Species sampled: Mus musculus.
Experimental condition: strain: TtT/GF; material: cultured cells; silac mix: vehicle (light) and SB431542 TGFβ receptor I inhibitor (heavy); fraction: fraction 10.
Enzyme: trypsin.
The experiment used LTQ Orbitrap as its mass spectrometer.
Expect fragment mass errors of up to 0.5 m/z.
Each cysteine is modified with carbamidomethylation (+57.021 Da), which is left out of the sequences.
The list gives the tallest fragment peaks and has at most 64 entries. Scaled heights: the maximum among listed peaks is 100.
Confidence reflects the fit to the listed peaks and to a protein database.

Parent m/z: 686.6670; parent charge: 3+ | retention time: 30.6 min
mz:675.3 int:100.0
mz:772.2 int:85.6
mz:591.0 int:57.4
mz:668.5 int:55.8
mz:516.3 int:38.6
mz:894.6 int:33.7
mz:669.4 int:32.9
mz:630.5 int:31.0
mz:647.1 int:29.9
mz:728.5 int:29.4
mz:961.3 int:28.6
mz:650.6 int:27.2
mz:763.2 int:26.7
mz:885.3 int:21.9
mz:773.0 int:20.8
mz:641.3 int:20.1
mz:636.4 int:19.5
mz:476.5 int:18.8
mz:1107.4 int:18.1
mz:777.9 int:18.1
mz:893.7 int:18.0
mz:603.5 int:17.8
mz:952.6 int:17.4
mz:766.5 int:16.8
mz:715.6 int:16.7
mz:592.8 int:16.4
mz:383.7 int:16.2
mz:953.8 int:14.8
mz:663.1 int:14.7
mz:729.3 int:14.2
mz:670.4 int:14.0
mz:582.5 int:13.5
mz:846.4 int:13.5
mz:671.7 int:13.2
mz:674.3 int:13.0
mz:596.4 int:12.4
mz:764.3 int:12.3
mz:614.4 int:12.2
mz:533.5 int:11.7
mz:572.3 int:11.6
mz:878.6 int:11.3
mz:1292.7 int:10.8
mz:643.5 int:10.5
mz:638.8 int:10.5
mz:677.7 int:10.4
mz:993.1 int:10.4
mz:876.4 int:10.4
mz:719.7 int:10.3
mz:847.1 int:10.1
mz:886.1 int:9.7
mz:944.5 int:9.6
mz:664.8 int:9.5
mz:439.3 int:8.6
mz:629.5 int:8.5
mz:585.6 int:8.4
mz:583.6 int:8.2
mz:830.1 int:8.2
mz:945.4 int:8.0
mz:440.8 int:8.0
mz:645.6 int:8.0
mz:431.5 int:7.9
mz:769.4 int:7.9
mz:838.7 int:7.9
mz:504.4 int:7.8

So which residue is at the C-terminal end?
That is lysine (K).

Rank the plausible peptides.
#1 HK[Label:13C(6)]EDLHNANDCDVHTLK[Label:13C(6)] (confidence 0.99)

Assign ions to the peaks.
y13^2+ 772.2
b10^2+ 591.0
b4 516.3
y11^2+ 647.1
b12^2+ 728.5
y16^2+ 961.3
y16^3+ 641.3
b8^2+ 476.5
y9 1107.4
b13^2+ 777.9
y5 603.5
b6 766.5
y12^2+ 715.6
b14^2+ 846.4
b9^2+ 533.5
y7 878.6
y11 1292.7
b5 629.5
b7^2+ 440.8
y4 504.4

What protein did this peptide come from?
SRSF protein kinase 1 (Srpk1, O70551), residues 376 to 392.

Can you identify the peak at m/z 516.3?
m/z 516.3 is due to b4, that is, the first 4 residues (HKED), charge 1+.

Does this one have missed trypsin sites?
Count: 0.

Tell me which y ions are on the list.
y4, y5, y7, y9, y11, y12, y13 and y16.